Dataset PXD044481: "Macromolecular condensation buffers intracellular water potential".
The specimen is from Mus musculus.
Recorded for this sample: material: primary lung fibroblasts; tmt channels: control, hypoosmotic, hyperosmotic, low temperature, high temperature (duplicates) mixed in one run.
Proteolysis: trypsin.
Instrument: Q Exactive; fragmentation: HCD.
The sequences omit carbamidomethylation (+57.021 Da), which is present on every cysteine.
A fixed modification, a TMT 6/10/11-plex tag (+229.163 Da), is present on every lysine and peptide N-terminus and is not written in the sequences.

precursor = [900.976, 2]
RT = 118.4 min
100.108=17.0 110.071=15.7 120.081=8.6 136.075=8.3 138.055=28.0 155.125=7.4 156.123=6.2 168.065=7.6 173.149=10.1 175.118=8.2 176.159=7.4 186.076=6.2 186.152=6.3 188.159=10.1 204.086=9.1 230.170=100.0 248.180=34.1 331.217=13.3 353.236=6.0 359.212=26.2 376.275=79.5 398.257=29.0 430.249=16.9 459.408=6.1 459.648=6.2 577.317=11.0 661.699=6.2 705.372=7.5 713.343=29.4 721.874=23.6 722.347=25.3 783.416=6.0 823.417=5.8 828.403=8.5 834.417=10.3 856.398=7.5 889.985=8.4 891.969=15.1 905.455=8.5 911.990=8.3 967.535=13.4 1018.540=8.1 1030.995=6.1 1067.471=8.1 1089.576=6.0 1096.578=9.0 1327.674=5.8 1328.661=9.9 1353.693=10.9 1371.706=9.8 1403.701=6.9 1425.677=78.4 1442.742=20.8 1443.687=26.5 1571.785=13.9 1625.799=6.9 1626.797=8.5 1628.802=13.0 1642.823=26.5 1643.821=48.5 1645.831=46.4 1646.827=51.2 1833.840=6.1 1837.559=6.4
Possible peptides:
1. EAFQEALAAAGDK with a sodium ion in place of a proton (+21.982 Da) (unlocalised) - 90%
From protein: Thioredoxin (Txn, P10639)
Neutral mass: 1799.937 Da
Identified fragments:
100.108=17.0[unknown] 110.071=15.7[unknown] 120.081=8.6[imm(F)] 136.075=8.3[unknown] 138.055=28.0[unknown] 155.125=7.4[unknown] 156.123=6.2[unknown] 168.065=7.6[unknown] 173.149=10.1[unknown] 175.118=8.2[unknown] 176.159=7.4[unknown] 186.076=6.2[unknown] 186.152=6.3[unknown] 188.159=10.1[unknown] 204.086=9.1[unknown] 230.170=100.0[cleaved tag] 248.180=34.1[unknown] 331.217=13.3[a1] 353.236=6.0[unknown] 359.212=26.2[b1] 376.275=79.5[y1] 398.257=29.0[unknown] 430.249=16.9[b2] 459.408=6.1[unknown] 459.648=6.2[unknown] 577.317=11.0[b3] 661.699=6.2[unknown] 705.372=7.5[b4] 713.343=29.4[unknown] 721.874=23.6[y12++] 722.347=25.3[unknown] 783.416=6.0[y6] 823.417=5.8[unknown] 828.403=8.5[unknown] 834.417=10.3[b5] 856.398=7.5[unknown] 889.985=8.4[unknown] 891.969=15.1[p-H2O++] 905.455=8.5[b6] 911.990=8.3[unknown] 967.535=13.4[y8] 1018.540=8.1[b7] 1030.995=6.1[unknown] 1067.471=8.1[unknown] 1089.576=6.0[b8] 1096.578=9.0[y9] 1327.674=5.8[unknown] 1328.661=9.9[unknown] 1353.693=10.9[y11-H2O] 1371.706=9.8[y11] 1403.701=6.9[unknown] 1425.677=78.4[b12] 1442.742=20.8[y12] 1443.687=26.5[unknown] 1571.785=13.9[unknown] 1625.799=6.9[unknown] 1626.797=8.5[unknown] 1628.802=13.0[unknown] 1642.823=26.5[unknown] 1643.821=48.5[unknown] 1645.831=46.4[unknown] 1646.827=51.2[unknown] 1833.840=6.1[unknown] 1837.559=6.4[unknown]